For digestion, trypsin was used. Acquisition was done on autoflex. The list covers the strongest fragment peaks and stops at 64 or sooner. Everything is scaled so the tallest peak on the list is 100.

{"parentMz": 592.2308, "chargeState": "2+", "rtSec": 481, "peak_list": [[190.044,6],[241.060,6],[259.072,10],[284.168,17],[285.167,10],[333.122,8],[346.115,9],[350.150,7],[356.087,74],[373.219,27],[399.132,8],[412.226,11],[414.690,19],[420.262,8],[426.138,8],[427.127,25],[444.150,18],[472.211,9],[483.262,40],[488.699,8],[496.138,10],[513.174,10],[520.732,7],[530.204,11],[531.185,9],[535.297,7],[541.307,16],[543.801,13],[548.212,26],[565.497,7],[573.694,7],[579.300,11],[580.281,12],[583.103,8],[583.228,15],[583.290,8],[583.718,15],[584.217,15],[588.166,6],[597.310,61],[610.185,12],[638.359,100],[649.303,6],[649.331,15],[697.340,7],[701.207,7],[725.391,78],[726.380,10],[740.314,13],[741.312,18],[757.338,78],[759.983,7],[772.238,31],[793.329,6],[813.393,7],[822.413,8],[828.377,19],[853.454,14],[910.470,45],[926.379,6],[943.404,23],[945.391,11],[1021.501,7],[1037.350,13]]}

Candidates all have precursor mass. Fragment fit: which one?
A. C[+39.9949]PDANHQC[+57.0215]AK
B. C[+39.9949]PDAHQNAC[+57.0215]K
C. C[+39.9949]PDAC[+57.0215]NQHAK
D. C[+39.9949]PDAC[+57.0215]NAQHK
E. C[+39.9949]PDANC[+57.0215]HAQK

D, i.e. C[+39.9949]PDAC[+57.0215]NAQHK.

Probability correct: 0.90
Annotation: b2+ at 241.060, y2+ at 284.168, AC[+57.0215]N internal at 346.115, b3+ at 356.087, a4+ at 399.132, y3+ at 412.226, y7++ at 414.690, b4+ at 427.127, PDAC[+57.0215] internal at 444.150, y8++ at 472.211, y4+ at 483.262, y9++ at 520.732, y5-NH3+ at 580.281, precursor-H2O++ at 583.228, precursor-NH3++ at 583.718, precursor-NH3++ isotope at 584.217, y5+ at 597.310, b6+ at 701.207, y6-NH3+ at 740.314, y6+ at 757.338, b7+ at 772.238, y7+ at 828.377, y8-NH3+ at 926.379, y8+ at 943.404, b9+ at 1037.350